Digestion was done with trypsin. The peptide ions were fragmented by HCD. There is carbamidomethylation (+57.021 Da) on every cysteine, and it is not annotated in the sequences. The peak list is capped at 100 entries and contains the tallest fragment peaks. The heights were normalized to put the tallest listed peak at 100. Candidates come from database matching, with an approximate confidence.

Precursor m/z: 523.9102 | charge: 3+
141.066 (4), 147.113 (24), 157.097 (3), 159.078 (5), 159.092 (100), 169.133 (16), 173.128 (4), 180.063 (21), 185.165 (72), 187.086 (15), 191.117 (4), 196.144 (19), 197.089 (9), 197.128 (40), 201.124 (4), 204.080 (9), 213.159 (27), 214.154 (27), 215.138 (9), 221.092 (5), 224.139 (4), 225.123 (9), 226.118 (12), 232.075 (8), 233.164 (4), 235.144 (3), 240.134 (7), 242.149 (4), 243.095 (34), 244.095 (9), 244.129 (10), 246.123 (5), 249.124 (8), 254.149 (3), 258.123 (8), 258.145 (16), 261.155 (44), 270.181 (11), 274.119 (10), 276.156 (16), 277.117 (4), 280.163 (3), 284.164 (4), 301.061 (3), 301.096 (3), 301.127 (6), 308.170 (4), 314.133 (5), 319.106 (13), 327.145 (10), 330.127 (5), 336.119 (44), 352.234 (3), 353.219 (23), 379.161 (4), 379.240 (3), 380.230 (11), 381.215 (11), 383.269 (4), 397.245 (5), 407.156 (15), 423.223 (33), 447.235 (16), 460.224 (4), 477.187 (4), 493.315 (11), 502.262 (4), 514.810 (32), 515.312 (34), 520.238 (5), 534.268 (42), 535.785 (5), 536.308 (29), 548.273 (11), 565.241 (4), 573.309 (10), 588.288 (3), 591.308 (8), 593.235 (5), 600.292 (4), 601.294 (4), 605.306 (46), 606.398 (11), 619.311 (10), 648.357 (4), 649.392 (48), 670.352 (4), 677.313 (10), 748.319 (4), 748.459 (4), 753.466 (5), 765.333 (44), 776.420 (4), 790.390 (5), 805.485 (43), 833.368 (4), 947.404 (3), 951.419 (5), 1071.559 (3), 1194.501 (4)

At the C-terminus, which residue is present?
Lysine (K).

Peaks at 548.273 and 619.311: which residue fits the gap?
gap=71.038; residue=alanine (A); residue mass=71.037

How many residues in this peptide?
13 amino acid residues.

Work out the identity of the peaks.
147.11 y1; 261.16 y2; 447.24 y3; 534.27 y4; 605.31 y5; 765.33 y6; 951.42 y7; 1194.50 y10; 213.16 b2; 548.27 b5; 619.31 b6; 244.13 y2-17; 748.32 y6-17; 601.29 b6-18; 947.40 b8-18; 185.17 a2; 244.10 internal GDA; 301.10 internal CAS-18; 319.11 internal CAS; 336.12 internal YGD; 407.16 internal YGDA; 159.09 immonium W

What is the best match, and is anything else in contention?
LVYGDAWCASWNK, high
Likely interfering peptide: QLGVILFEK [z=2] - 242.15 b2; 276.16 y2; 423.22 y3; 536.31 y4; 649.39 y5; 748.46 y6; 805.49 y7